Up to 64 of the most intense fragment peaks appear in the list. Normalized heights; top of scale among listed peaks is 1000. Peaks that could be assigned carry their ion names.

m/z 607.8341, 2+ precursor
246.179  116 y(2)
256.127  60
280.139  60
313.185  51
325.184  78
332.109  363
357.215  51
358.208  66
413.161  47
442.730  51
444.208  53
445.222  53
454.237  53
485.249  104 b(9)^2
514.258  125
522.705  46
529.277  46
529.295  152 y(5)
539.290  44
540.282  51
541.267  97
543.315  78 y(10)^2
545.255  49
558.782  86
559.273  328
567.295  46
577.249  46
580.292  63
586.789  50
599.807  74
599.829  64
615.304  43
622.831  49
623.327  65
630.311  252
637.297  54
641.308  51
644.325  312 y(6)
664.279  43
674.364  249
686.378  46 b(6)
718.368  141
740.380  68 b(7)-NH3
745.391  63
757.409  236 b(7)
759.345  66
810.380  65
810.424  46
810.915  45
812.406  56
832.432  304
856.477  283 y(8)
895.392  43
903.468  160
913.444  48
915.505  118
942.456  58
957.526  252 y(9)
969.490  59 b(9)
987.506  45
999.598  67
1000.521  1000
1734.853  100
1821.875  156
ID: EKTVLDAPDVK
Confidence: 99%
Could also be: nothing close
Modifications: none
Calculated mass: 1213.6554 Da
Precursor error: -1.5 ppm
Matched intensity: 23%
Bond coverage: 7 of 10
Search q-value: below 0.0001
From protein: Peroxisomal membrane protein pex14 (pex14, O60065)
Probably co-isolated: SKPASAWEAIR (2+), giving 313.19 = b(3); 674.36 = y(5); 832.43 = y(7); 903.47 = y(8); 1000.52 = y(9)

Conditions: The sample derives from Schizosaccharomyces pombe 927. Sample details: material: mitochondria; extract: anti-cMyc immunoprecipitate. Proteins were cut into peptides with trypsin. The measurements were made on timsTOF Pro.